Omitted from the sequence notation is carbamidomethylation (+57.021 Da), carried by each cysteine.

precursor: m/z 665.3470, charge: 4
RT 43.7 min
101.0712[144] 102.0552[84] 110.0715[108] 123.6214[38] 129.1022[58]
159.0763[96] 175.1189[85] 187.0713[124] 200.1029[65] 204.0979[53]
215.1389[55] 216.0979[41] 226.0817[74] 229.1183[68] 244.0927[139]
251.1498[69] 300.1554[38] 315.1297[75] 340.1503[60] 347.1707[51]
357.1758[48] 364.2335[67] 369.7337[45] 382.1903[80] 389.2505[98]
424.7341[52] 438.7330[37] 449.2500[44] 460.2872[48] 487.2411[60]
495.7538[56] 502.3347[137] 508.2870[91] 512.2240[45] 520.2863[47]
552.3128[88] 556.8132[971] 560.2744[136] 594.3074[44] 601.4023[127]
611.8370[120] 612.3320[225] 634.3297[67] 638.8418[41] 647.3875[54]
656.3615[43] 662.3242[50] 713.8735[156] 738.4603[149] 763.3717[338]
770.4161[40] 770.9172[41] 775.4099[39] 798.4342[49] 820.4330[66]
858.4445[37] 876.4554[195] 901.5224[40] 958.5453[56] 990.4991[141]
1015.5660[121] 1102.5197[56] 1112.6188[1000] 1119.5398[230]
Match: TPLHANELNEIDAQPGGYHVLTLR (high, 99%)
Chemical formula: C117H184N34O37 | Calculated monoisotopic mass: 2657.3562 Da | Share of listed intensity explained: 89% | Bond coverage: 18 of 23 | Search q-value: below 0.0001 | Measured neutral mass: 2657.359 Da | Order taken from the database: T1-H4, A13-Q14, T22-L23
Assignments: 175.1189 y1, 389.2505 y3, 502.3347 y4, 601.4023 y5, 738.4603 y6, 369.7337 y6²⁺, 901.5224 y7, 958.5453 y8, 1015.5660 y9, 508.2870 y9²⁺, 1112.6188 y10, 556.8132 y10²⁺, 656.3615 y12²⁺, 713.8735 y13²⁺, 770.4161 y14²⁺, 449.2500 b4, 520.2863 b5, 634.3297 b6, 763.3717 b7, 382.1903 b7²⁺, 876.4554 b8, 438.7330 b8²⁺, 990.4991 b9, 495.7538 b9²⁺, 1119.5398 b10, 560.2744 b10²⁺, 611.8370 y11-H2O²⁺, 612.3320 y11-NH3²⁺, 858.4445 b8-H2O, 487.2411 b9-NH3²⁺, 1102.5197 b10-NH3, 159.0763 DA-CO internal, 187.0713 DA internal, 200.1029 AQ internal, 215.1389 LT internal, 216.0979 NE-CO internal, 226.0817 NE-H2O internal, 229.1183 ID internal, 244.0927 NE internal, 251.1498 LH internal, 300.1554 IDA internal, 315.1297 ANE internal, 357.1758 NEL internal, 512.2240 PGGYH internal, 662.3242 PLHANE internal, 101.0712 Q immonium, 102.0552 E immonium, 110.0715 H immonium, 770.9172 y14²⁺ iso1

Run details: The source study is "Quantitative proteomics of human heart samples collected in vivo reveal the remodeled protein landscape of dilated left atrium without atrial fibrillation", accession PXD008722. In terms of species, the sample is from Homo sapiens. The sample: material: right atrium biopsy; clinical group: mitral valve regurgitation; fraction: 6. Digestion was done with trypsin. These are HCD spectra acquired on Q Exactive.